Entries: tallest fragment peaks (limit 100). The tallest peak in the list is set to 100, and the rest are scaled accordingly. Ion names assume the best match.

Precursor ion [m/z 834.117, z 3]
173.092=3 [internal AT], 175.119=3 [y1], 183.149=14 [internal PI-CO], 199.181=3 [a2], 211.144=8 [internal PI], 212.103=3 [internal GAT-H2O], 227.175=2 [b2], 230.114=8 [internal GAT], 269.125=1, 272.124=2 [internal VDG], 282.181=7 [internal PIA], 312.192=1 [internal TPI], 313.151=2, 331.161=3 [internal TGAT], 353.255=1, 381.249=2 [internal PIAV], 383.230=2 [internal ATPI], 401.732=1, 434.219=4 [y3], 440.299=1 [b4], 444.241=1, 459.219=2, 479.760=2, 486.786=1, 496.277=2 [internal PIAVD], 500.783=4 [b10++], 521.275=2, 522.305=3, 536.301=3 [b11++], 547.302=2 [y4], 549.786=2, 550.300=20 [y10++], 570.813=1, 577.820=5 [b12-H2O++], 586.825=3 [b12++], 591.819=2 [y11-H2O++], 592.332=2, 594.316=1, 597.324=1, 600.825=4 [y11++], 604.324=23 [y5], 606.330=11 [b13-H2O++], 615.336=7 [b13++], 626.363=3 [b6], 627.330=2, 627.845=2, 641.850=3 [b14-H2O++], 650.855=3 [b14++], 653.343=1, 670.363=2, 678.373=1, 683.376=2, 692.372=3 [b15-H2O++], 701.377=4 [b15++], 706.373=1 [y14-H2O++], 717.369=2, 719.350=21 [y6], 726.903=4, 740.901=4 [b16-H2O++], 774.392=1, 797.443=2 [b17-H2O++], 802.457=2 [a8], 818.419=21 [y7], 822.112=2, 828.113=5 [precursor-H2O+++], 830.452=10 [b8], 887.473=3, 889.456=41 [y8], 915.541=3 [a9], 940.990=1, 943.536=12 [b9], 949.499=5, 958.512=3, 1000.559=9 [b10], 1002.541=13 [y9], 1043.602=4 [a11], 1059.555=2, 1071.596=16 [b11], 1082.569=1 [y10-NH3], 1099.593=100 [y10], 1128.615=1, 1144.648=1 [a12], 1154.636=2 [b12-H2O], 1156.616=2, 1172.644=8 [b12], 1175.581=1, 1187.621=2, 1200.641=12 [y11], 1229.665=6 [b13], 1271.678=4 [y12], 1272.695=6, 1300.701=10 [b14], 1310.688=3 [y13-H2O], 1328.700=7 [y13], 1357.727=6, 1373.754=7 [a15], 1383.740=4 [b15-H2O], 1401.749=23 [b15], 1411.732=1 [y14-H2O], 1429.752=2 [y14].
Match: ILGRGEGFLGATGATPIAVDGLC[Carbamidomethyl]VR, probability 99%
Modifications: carbamidomethylation on C23
Formula: C109H182N32O33S
Backbone bonds with an ion: 19 of 24
From protein: Aspartate-semialdehyde dehydrogenase (asd, Q0K8H1)
Order taken from the database: G3-R4, G5-E6, G7-F8, C23-V24

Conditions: This one is from Cupriavidus necator H16. Sample conditions: strain: H16 (DSM 428); genome: GCA_000009285.2; material: whole cells; setting: chemostat steady state; medium: minimal medium, ammonium limitation (fructose carbon source); dilution rate: 0.20 per hour. The peptides come from proteins digested with trypsin. The spectra come from Q Exactive HF, and fragmentation was by HCD.